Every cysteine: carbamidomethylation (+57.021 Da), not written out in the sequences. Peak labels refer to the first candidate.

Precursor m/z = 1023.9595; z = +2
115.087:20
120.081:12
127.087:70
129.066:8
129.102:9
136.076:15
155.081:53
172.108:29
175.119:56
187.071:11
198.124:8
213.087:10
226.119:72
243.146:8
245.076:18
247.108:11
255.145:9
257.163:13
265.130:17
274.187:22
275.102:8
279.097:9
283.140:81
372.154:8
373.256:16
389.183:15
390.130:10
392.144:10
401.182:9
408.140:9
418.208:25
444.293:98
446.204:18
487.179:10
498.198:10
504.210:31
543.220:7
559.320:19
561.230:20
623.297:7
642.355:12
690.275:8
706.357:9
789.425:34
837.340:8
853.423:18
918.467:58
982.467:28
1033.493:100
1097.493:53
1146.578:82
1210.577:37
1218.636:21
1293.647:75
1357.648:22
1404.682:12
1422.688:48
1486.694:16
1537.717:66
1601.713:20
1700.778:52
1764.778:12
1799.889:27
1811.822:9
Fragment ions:
175.119  y1 +R
274.187  y2 +V
373.256  y3 +V
444.293  y4 +A
559.320  y5 +D
706.357  y6 +M[+15.9949]
853.423  y7 +F
982.467  y8 +E
1097.493  y9 +D
1210.577  y10 +I
1357.648  y11 +F
1486.694  y12 +E
1601.713  y13 +D
1764.778  y14 +Y
155.081  b2 +GP
283.140  b3 +Q
446.204  b4 +Y
561.230  b5 +D
690.275  b6 +E
837.340  b7 +F
257.163  y2-NH3
642.355  y6-CH4SO
789.425  y7-CH4SO
918.467  y8-CH4SO
1033.493  y9-CH4SO
1146.578  y10-CH4SO
1293.647  y11-CH4SO
1422.688  y12-CH4SO
1537.717  y13-CH4SO
1700.778  y14-CH4SO
265.130  b3-H2O
543.220  b5-H2O
127.087  a2
255.145  a3
418.208  a4
187.071  internal DA
198.124  internal PQ-CO
226.119  internal PQ
245.076  internal DE
279.097  internal YD
389.183  internal PQY
390.130  internal YDE-H2O
392.144  internal DEF
408.140  internal YDE
504.210  internal PQYD
120.081  F immonium
136.076  Y immonium
Leading candidate: GPQYDEFIDEFM[+15.9949]DAVVR
Assignment confidence: 0.99
Modified residues: oxidation on M12
Chemical formula: C91H131N21O31S
Matched intensity: 87%
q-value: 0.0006
Order not shown by the fragments: G1-P2

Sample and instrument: Organisms in this study: Spodoptera frugiperda and Trichoplusia ni. The protease here was trypsin. Fragment peaks have been charge-reduced to 1+ wherever their charge could be determined.